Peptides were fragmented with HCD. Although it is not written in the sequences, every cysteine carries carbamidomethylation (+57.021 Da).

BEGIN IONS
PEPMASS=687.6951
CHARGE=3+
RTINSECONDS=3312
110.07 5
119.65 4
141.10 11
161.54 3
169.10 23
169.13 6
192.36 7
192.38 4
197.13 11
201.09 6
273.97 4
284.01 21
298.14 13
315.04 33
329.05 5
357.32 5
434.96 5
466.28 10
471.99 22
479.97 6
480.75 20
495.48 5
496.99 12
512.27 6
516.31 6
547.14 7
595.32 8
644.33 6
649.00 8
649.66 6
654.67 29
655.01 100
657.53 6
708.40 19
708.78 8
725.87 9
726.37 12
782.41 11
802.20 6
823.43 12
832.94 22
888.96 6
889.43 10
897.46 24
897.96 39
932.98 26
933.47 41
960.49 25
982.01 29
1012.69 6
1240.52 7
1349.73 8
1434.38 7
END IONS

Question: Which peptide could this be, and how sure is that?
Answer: VPAETLYDVLHDIEYRK (99%)

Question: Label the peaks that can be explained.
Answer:
- 466.28: y3
- 595.32: y4
- 708.40: y5
- 823.43: y6
- 960.49: y7
- 480.75: y7^2
- 644.33: y10^2
- 725.87: y11^2
- 782.41: y12^2
- 832.94: y13^2
- 897.46: y14^2
- 932.98: y15^2
- 654.67: y16^3
- 197.13: b2
- 889.43: b8
- 888.96: y14-NH3^2
- 169.13: a2
- 298.14: int. PAE
- 110.07: H immonium
- 726.37: y11^2+i
- 933.47: y15^2+i